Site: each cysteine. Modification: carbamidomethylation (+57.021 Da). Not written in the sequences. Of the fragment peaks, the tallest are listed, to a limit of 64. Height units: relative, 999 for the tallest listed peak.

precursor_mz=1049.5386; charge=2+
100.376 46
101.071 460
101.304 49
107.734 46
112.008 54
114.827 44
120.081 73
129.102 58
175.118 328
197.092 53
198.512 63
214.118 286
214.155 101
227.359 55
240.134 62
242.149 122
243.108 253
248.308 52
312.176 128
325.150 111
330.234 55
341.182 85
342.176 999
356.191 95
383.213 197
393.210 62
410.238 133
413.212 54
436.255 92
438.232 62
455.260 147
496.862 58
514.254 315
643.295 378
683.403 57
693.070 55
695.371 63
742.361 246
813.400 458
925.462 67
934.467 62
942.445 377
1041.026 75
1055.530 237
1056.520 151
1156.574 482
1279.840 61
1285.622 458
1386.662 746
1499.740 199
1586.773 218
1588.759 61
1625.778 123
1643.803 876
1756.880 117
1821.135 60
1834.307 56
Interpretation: VNQIGSLTETLEAVEMAHR
P(correct): 99%
Calculated monoisotopic mass: 2097.0525 Da; Error: +4.9 ppm; Bonds covered: 17 of 18; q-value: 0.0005; Neutral mass: 2097.063 Da; Order not shown by the fragments: V1-N2
Ion assignments:
b3+	342.176
y15+	1643.803
y12+	1386.662
y10+	1156.574
Imm-Q	101.071
y7+	813.400
y11+	1285.622
y5+	643.295
y8+	942.445
y1+	175.118
y4+	514.254
b2+	214.118
NQ internal	243.108
y6+	742.361
y9+	1055.530
y14+	1586.773
y13+	1499.740
y3+	383.213
b4+	455.260
y2+	312.176
y15-H2O+	1625.778
QI internal	242.149
y16+	1756.880
b3-NH3+	325.150
QI-CO internal	214.155
NQI internal	356.191
b9-NH3+	925.462
b7-NH3+	695.371
b4-NH3+	438.232
y17-NH3++	934.467
NQIG internal	413.212
b2-NH3+	197.092

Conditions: Sample conditions: organism: Homo sapiens; material: ancient dental calculus; protein fraction: insoluble (GuHCl). The digesting enzyme was trypsin.